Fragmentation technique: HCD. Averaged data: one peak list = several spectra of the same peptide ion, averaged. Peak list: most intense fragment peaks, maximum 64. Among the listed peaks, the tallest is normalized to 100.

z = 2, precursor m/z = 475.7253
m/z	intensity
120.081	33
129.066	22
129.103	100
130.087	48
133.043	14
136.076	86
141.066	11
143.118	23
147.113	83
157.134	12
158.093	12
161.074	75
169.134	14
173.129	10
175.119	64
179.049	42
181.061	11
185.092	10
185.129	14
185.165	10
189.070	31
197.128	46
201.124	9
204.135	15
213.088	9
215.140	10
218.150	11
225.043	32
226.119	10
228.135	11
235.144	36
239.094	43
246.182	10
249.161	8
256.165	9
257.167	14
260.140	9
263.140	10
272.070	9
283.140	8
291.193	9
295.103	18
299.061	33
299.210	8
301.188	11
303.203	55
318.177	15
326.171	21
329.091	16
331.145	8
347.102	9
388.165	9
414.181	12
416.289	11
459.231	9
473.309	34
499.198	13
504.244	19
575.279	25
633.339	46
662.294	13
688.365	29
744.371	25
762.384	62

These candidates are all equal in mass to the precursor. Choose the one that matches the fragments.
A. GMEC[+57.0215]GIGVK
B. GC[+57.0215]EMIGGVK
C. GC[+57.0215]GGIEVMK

The peptide is GMEC[+57.0215]GIGVK (A). The b and y ion matches total 8 for A, 5 for B and 1 for C.

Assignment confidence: almost certain, 99%
Ion assignments: 129.10 [y1-H2O], 147.11 [y1], 161.07 [a2], 762.38 [y7], 303.20 [y3], 130.09 [y1-NH3], 633.34 [y6], 473.31 [y5], 189.07 [b2], 744.37 [y7-H2O], 329.09 [internal-EC[+57.0215]G-H2O], 133.04 [imm(C(cam))], 416.29 [y4], 228.14 [internal-GIG], 246.18 [y2], 388.17 [internal-C[+57.0215]GIG], 347.10 [internal-EC[+57.0215]G], 331.15 [internal-C[+57.0215]GI]